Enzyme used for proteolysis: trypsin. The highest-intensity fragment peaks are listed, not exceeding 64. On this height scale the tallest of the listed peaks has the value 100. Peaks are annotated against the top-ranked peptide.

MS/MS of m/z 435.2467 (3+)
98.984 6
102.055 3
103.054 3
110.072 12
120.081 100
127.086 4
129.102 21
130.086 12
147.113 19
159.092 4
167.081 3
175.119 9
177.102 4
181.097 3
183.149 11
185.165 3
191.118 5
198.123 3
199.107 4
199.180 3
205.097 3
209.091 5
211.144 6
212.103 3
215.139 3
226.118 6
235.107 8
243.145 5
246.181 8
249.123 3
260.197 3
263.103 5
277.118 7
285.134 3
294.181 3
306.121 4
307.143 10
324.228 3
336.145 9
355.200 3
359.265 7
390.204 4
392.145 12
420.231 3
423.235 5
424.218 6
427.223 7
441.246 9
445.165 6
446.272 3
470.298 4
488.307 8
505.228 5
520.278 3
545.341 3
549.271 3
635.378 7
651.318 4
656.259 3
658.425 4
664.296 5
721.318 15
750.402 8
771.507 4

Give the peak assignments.
Imm-E at 102.055, Imm-F at 120.081, y1-H2O at 129.102, y1-NH3 at 130.086, y1 at 147.113, PT-H2O internal at 181.097, PT internal at 199.107, TL internal at 215.139, b2-NH3 at 226.118, DF-CO internal at 235.107, b2 at 243.145, y2 at 246.181, FE-CO internal at 249.123, DF internal at 263.103, FE internal at 277.118, y3 at 359.265, FEL internal at 390.204, DFE internal at 392.145, b4-H2O at 423.235, b4-NH3 at 424.218, b4 at 441.246, y4-H2O at 470.298, y4 at 488.307, LDFE internal at 505.228, y5 at 635.378, y6 at 750.402

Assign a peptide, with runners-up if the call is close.
NKPTLDFELVK
Confidence: 99%

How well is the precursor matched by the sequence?
Calc. m/z 435.2467, error -0.1 ppm.

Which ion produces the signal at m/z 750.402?
The ion y6 gives the peak at m/z 750.402; it corresponds to the last 6 residues (DFELVK), charge 1+.